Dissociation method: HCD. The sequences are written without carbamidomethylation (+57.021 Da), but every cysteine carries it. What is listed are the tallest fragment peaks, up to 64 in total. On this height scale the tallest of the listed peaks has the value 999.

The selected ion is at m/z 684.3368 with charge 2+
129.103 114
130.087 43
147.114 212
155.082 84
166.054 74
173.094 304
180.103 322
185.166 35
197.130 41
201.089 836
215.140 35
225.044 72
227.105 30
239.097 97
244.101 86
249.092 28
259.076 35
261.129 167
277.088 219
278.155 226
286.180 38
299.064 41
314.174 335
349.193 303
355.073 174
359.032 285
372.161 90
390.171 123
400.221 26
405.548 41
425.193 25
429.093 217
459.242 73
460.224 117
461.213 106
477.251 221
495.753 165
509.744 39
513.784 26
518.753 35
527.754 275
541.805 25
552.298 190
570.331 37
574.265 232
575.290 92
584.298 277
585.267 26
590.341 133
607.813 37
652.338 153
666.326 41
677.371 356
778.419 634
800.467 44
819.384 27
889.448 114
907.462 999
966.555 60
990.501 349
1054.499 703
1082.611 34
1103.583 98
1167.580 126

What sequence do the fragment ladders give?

The precursor at m/z 684.3368, charge 2+, has a neutral mass of 1366.659 Da.

y series, read from the C-terminus, starting from water plus a proton (19.018):
y1 147.114: +128.096 = K
y2 278.155: +131.041 = M
y3 349.193: +71.038 = A
y4 477.251: +128.058 = Q
y5 590.341: +113.090 = L/I
y6 677.371: +87.030 = S
y7 778.419: +101.048 = T
y8 907.462: +129.043 = E
y9 1054.499: +147.037 = M(+15.99)
y10 1167.580: +113.081 = L/I
Taking the last y ion from MH+ leaves 200.09 = tentatively A + E, order unknown

The b series is read from the N-terminus and starts from a proton (1.007):
b2 201.089: +200.082 = tentatively A + E, order unknown
b3 314.174: +113.085 = L/I
b4 461.213: +147.039 = M(+15.99)

Partial sequence: [200.082]LM[Oxidation]ETSLQAMK. Leu and Ile weigh the same, so both are written L.

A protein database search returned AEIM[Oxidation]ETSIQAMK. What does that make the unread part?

200.082: AE, 200.080 by calculation
Calculated mass 1366.647 Da; observed 1366.659 Da.

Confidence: very high, 99%
Fragment annotation:
y1 147.114
y2 278.155
y3 349.193
y4 477.251
y5 590.341
y6 677.371
y7 778.419
y8 907.462
y9 1054.499
y9++ 527.754
y10 1167.580
y10++ 584.298
b2 201.089
b3 314.174
b4 461.213
y1-H2O 129.103
y1-NH3 130.087
y2-NH3 261.129
y4-H2O 459.242
y4-NH3 460.224
y8-H2O 889.448
y9-CH4SO 990.501
y9-CH4SO++ 495.753
y9-H2O++ 518.753
y10-CH4SO 1103.583
y10-CH4SO++ 552.298
y10-H2O++ 575.290
a2 173.094
a3 286.180
p-CH4SO++ 652.338
internal M[Oxidation]E-CO 249.092
internal M[Oxidation]E-H2O 259.076
internal M[Oxidation]E 277.088
internal EIM[Oxidation]-H2O 372.161
internal EIM[Oxidation] 390.171
internal SIQA 400.221